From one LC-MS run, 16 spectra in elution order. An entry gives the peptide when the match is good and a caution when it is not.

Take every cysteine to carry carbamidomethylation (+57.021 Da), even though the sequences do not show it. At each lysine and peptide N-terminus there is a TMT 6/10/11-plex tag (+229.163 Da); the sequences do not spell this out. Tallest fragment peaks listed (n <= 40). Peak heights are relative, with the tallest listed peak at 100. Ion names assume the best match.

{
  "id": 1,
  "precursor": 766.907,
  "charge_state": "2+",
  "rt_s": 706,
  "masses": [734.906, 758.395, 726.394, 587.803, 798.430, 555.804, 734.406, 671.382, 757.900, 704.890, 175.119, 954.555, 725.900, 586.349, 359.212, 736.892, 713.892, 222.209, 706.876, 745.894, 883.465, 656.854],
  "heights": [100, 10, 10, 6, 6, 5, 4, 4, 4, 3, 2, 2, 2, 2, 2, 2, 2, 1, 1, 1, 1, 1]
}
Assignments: y1 +R = 175.119; y11^2 = 587.803; b1 +E = 359.212; b3 +AR = 586.349; b5 +PD = 798.430; y7-64 = 671.382; y9-64 = 883.465; y11-64^2 = 555.804; precursor-64^2 = 734.906; precursor-18^2 = 757.900; precursor-17^2 = 758.395
Assignment: EARPDAIM[+15.9949]ATGR
Probability: 0.90

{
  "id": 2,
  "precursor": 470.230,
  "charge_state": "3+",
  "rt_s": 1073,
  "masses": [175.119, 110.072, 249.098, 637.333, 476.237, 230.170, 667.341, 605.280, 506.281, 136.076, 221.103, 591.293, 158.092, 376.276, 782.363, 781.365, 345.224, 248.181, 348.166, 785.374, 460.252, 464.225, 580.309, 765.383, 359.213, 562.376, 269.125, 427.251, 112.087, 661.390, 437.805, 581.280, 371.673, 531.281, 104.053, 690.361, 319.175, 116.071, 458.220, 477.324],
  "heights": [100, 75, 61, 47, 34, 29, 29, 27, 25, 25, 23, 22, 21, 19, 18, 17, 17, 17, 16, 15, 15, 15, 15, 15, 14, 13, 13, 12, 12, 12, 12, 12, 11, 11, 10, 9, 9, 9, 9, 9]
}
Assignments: y1 +R = 175.119; y4 +YLE = 580.309; y5 +S = 667.341; b2 +MD = 476.237; b3 +E = 605.280; b4^2 +H = 371.673; y1-17 = 158.092; precursor-18^3 = 464.225; M immonium = 104.053; H immonium = 110.072; R-17 immonium = 112.087; Y immonium = 136.076; cleaved tag = 230.170
Assignment: MDEHSYLER
Probability: 0.99

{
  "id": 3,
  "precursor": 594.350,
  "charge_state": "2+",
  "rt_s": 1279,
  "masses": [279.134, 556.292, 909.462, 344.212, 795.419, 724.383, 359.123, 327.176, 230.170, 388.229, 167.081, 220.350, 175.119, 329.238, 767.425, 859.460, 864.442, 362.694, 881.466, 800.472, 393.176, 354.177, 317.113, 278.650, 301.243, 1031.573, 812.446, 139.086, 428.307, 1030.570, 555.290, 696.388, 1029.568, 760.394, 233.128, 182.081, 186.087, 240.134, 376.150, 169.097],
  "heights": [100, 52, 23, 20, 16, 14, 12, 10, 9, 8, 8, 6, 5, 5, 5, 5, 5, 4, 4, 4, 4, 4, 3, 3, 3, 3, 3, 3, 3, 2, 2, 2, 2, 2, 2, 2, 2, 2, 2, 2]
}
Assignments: y1 +R = 175.119; y3 +NV = 388.229; y7 = 760.394; y8 +V = 859.460; b1 +V = 329.238; b2 +V = 428.307; b6 = 800.472; a1 = 301.243; cleaved tag = 230.170
Assignment: VVVGTDNVR
Probability: 0.90

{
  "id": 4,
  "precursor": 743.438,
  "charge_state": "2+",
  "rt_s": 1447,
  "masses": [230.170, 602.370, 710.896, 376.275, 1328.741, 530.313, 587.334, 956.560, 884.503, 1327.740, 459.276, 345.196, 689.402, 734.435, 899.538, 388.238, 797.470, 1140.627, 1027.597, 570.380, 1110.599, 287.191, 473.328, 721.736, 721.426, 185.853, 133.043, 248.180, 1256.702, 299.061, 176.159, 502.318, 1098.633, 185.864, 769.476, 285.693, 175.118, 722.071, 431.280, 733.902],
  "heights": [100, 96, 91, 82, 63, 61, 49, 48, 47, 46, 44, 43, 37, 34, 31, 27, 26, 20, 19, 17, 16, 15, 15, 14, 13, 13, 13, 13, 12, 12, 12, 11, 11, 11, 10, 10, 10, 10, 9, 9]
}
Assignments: y1 +K = 376.275; y3 +PE = 602.370; y4 +S = 689.402; y6 +PL = 899.538; y7 +G = 956.560; y8 +A = 1027.597; y9 +A = 1098.633; b1 +G = 287.191; b2 +T = 388.238; b3 +A = 459.276; b4 +A = 530.313; b5 +G = 587.334; b7 +PL = 797.470; b8 +S = 884.503; b10 +PE = 1110.599; a3 = 431.280; a4 = 502.318; a7 = 769.476; precursor-18^2 = 734.435; cleaved tag = 230.170
Assignment: GTAAGPLSPEK
Probability: 0.99

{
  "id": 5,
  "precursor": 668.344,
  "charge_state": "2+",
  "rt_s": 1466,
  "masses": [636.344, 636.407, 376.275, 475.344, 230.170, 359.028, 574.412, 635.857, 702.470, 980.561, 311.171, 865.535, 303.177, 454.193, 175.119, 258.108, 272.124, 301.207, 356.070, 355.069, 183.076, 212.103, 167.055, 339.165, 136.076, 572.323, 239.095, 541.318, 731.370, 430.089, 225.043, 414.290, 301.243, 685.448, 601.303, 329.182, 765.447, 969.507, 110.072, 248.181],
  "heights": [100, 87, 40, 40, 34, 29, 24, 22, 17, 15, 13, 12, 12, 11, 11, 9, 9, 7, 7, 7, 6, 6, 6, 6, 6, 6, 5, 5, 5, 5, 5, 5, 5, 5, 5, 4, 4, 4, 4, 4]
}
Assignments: y1 +R = 175.119; y2 +Q = 303.177; y6 = 731.370; b3-64 = 541.318; b7-64 = 969.507; precursor-64^2 = 636.344; cleaved tag = 230.170
Assignment: M[+15.9949]LDELGEQR
Probability: 0.90

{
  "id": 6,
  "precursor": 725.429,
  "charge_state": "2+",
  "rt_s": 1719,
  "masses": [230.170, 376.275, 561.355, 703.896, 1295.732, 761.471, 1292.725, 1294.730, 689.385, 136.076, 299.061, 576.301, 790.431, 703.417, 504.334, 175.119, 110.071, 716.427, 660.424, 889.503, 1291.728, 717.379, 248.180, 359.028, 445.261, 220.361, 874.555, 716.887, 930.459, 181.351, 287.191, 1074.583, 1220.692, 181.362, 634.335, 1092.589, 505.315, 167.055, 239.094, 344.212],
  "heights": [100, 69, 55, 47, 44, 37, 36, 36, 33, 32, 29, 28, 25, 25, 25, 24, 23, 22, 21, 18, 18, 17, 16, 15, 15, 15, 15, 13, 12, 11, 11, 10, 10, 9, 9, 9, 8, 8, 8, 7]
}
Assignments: y1 +K = 376.275; y2 +Q = 504.334; y3 +G = 561.355; y4 +V = 660.424; y5 +T = 761.471; y6 +I = 874.555; b1 +G = 287.191; b2 +G = 344.212; b3 +T = 445.261; b4 +M = 576.301; b5 +I = 689.385; b6 +T = 790.431; b7 +V = 889.503; b9 +GQ = 1074.583; precursor-18^2 = 716.427; cleaved tag = 230.170
Assignment: GGTMITVGQK
Probability: 0.99

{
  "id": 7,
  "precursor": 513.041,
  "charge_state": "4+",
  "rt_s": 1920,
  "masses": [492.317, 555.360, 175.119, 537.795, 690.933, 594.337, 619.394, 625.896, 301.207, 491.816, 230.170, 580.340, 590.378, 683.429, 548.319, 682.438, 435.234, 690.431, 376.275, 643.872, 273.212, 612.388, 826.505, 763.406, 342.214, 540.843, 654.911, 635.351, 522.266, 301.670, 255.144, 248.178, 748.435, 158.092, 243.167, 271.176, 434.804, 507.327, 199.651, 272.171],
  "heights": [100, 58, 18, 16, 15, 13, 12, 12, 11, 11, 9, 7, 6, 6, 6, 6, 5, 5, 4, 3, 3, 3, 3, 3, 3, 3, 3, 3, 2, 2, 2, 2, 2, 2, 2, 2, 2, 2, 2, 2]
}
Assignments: y1 +R = 175.119; y2 +P = 272.171; y3 +Y = 435.234; y4 +I = 548.319; y6 +SQ = 763.406; b6^2 = 537.795; b7^2 +I = 594.337; b8^2 +V = 643.872; y1-17 = 158.092; y2-17 = 255.144; b8-17^2 = 635.351; cleaved tag = 230.170
Assignment: KDEEGGIVSQIYPR
Probability: 0.99

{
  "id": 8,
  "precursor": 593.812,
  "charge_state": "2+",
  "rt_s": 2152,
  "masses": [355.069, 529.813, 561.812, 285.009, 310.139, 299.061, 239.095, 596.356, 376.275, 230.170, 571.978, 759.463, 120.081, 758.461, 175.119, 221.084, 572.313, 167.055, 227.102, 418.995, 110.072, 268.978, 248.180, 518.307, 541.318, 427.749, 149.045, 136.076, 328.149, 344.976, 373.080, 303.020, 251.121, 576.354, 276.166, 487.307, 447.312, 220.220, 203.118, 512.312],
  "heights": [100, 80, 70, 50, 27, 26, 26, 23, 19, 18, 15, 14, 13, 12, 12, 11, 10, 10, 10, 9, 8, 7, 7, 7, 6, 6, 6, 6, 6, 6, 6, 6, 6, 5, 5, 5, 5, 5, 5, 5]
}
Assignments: y1 +R = 175.119; y4-64 = 518.307; b3-64 = 541.318; precursor-64^2 = 561.812; F immonium = 120.081; cleaved tag = 230.170
Assignment: LM[+15.9949]DFIM[+15.9949]R
Probability: 0.60
Other possibilities: none of these (prob. 0.40)

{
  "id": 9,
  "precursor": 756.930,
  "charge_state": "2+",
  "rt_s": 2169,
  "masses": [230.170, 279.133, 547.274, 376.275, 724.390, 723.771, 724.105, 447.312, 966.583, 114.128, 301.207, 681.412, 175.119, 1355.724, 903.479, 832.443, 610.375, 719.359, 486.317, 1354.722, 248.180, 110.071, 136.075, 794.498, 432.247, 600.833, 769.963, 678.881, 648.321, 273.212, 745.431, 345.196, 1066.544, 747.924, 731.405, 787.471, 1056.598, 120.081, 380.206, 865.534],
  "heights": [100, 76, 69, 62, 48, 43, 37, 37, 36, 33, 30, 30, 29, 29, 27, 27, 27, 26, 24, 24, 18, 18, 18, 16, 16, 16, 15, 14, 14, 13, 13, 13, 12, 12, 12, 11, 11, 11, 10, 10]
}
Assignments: y1 +K = 376.275; y2 +A = 447.312; y3 +Y = 610.375; y4 +A = 681.412; y5 +L = 794.498; y6 +A = 865.534; y7 +T = 966.583; b1 +A = 301.207; b2 +M = 432.247; b3 +D = 547.274; b4 +T = 648.321; b5 +A = 719.359; b6 +L = 832.443; b7 +A = 903.479; b8 +Y = 1066.544; a1 = 273.212; precursor-18^2 = 747.924; Y immonium = 136.075; cleaved tag = 230.170
Assignment: AMDTALAYAK
Probability: 0.99

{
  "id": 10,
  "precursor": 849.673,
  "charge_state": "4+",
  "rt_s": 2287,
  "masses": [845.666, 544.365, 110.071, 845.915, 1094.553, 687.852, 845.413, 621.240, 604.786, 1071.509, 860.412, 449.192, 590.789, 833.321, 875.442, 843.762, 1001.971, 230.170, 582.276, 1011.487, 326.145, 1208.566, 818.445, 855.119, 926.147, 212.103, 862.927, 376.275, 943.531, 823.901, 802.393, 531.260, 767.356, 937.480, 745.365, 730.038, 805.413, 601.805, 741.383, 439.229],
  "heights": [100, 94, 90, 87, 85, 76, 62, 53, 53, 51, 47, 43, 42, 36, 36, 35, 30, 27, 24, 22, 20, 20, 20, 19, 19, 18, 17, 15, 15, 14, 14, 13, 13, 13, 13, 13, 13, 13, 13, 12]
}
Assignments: y3 +NCR = 449.192; y5 +GD = 621.240; y7 +PD = 833.321; y10^2 +AIK = 687.852; y11^2 +D = 745.365; y13^2 +FI = 875.442; y17^2 = 1094.553; y17^3 = 730.038; b5 = 860.412; b7 +PN = 1071.509; b8 +H = 1208.566; b8^2 = 604.786; b11^2 +PNN = 767.356; b12^2 +I = 823.901; b15^2 +FID = 1011.487; b18^3 +AIK = 855.119; precursor-17^4 = 845.413; internal NP = 212.103; internal NNP = 326.145; internal PNNI = 439.229; H immonium = 110.071; cleaved tag = 230.170; precursor-17^4 isotope = 845.666; precursor-17^4 2nd isotope = 845.915
Assignment: LCENNPNHPNNIFIDAIKPDGDNCR
Probability: 0.90
Probably co-isolated: DADITVVMGVNHQDYDPAK, charge 3, m/z 849.44; its peaks: y1 = 376.275; b3 = 531.260; y3 = 544.365; y6 = 937.480; b7 = 943.531

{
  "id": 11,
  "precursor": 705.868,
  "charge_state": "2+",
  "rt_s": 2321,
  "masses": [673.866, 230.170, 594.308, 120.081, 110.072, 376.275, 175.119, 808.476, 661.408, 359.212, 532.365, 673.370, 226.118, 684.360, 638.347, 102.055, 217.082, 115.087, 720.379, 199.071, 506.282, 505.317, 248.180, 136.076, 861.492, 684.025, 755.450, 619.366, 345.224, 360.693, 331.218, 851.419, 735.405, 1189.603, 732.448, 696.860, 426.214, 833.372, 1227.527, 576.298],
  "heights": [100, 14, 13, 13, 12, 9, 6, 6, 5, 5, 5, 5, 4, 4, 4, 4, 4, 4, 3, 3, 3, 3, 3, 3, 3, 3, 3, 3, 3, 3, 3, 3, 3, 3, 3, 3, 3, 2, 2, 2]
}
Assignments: y1 +R = 175.119; b1 +E = 359.212; b2 +F = 506.282; b3 +I = 619.366; b4 +L = 732.448; b5 +E = 861.492; a1 = 331.218; precursor-64^2 = 673.866; precursor-18^2 = 696.860; E immonium = 102.055; F immonium = 120.081; cleaved tag = 230.170
Assignment: EFILENM[+15.9949]GGR
Probability: 0.90

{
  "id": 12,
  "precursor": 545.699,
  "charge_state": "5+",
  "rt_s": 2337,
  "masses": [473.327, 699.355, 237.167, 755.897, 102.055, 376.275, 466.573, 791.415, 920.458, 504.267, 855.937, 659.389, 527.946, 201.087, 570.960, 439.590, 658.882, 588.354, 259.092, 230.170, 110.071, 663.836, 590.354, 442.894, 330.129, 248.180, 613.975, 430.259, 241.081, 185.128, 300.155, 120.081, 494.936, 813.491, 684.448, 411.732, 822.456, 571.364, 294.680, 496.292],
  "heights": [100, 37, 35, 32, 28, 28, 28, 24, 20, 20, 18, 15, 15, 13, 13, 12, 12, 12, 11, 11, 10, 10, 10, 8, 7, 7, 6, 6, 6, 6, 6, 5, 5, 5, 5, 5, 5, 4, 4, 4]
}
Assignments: y1 +K = 376.275; y2 +P = 473.327; y2^2 = 237.167; y3 +D = 588.354; y3^2 = 294.680; y4 +A = 659.389; b8^2 = 663.836; b8^3 = 442.894; b9^2 +A = 699.355; b9^3 = 466.573; b10^2 +L = 755.897; b10^3 = 504.267; b11^2 +A = 791.415; b11^3 = 527.946; b12^2 +E = 855.937; b12^3 = 570.960; b13^2 +E = 920.458; b13^3 = 613.975; internal AL = 185.128; internal AE = 201.087; internal EE-18 = 241.081; internal EE = 259.092; internal DAL = 300.155; internal AEE = 330.129; E immonium = 102.055; H immonium = 110.071; cleaved tag = 230.170
Assignment: GKDHAEDDALAEELLADPK
Probability: 0.99

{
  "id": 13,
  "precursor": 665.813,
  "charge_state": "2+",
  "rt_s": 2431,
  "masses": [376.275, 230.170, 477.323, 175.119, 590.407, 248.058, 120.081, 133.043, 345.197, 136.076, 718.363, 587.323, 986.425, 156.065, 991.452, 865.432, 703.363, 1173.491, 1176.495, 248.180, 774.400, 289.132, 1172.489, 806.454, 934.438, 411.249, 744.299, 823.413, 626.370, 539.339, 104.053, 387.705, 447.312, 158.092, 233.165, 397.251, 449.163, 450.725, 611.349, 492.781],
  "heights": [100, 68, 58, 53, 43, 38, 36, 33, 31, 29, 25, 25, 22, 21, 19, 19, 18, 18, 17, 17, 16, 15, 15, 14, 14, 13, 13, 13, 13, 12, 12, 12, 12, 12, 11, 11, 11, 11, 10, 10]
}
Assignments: y1 +R = 175.119; y5 = 744.299; y7 +IE = 986.425; b1 +D = 345.197; b3 +IE = 587.323; b4 +M = 718.363; b5 +F = 865.432; y1-17 = 158.092; y2-17 = 289.132; y3-17 = 449.163; M immonium = 104.053; F immonium = 120.081; C(cam) immonium = 133.043; cleaved tag = 230.170
Assignment: DIEMFCMR
Probability: 0.99

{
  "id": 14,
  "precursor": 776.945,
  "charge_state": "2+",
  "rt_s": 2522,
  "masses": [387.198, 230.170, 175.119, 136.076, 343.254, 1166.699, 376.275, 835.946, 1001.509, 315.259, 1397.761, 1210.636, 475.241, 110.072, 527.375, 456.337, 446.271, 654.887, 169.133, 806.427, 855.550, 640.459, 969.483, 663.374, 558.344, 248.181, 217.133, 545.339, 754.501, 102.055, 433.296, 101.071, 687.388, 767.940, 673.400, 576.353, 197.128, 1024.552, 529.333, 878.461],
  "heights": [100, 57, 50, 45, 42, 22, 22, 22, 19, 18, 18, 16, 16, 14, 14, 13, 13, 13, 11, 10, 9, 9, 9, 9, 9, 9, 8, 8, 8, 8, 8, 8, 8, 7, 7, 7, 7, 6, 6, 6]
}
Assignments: y1 +R = 175.119; y3 +PD = 387.198; y11 = 1210.636; b1 +L = 343.254; b2 +I = 456.337; b3 +A = 527.375; b4 +I = 640.459; b5 +N = 754.501; b6 +T = 855.550; b9 +PVD = 1166.699; a1 = 315.259; precursor-18^2 = 767.940; internal PV-28 = 169.133; internal PV = 197.128; cleaved tag = 230.170
Assignment: LIAINTPVDPDR
Probability: 0.90
Probably co-isolated: LSQEQADYIGVPVEGPFKPDHYR, charge 4, m/z 776.66; its peaks: y3 = 475.241; b3 = 558.344; b4 = 687.388; b7 = 1001.509

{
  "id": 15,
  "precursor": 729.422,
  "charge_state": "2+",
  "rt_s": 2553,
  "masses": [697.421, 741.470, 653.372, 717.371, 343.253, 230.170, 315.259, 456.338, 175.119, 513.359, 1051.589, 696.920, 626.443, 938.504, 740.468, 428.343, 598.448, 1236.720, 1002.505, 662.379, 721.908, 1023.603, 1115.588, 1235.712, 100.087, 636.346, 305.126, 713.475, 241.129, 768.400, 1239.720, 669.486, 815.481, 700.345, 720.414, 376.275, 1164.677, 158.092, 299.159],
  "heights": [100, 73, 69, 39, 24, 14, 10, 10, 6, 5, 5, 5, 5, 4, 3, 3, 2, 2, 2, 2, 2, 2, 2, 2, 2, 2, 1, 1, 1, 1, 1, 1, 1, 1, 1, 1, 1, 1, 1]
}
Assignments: y1 +R = 175.119; y7 = 717.371; y10 +GID = 1002.505; y11 +I = 1115.588; b1 +I = 343.253; b2 +I = 456.338; b3 +G = 513.359; b4 +I = 626.443; b5 +D = 741.470; b9 = 1023.603; y1-17 = 158.092; y2-17 = 305.126; y7-64 = 653.372; y7-17 = 700.345; y8-64 = 768.400; y10-64 = 938.504; y11-64 = 1051.589; a1 = 315.259; a2 = 428.343; a4 = 598.448; a5 = 713.475; precursor-64^2 = 697.421; precursor-18^2 = 720.414; cleaved tag = 230.170
Assignment: IIGIDPGAGLM[+15.9949]R
Probability: 0.99

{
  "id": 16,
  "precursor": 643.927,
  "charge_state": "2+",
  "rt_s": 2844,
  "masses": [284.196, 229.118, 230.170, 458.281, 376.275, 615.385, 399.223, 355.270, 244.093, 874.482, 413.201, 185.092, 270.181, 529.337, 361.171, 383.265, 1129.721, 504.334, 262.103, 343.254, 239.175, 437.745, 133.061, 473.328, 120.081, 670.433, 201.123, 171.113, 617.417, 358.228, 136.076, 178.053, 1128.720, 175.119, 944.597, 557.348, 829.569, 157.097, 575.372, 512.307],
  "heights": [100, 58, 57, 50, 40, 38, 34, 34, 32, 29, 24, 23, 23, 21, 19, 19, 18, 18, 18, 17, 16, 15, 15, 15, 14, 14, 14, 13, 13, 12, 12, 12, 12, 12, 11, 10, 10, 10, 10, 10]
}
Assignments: y1 +K = 376.275; y2 +Q = 504.334; y3 +L = 617.417; y5 +VL = 829.569; y6 +D = 944.597; b1 +I = 343.254; b2 +D = 458.281; b3 +V = 557.348; b4 +L = 670.433; cleaved tag = 230.170
Assignment: IDVLLQK
Probability: 0.99

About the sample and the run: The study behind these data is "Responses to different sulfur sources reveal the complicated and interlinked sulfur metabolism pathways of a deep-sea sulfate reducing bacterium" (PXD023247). The sample was sourced from Oceanidesulfovibrio marinus. Sample details: run type: fraction series; strain: CS1; material: cells. Digestion protease: trypsin. MS/MS on Q Exactive Plus, fragmentation by HCD.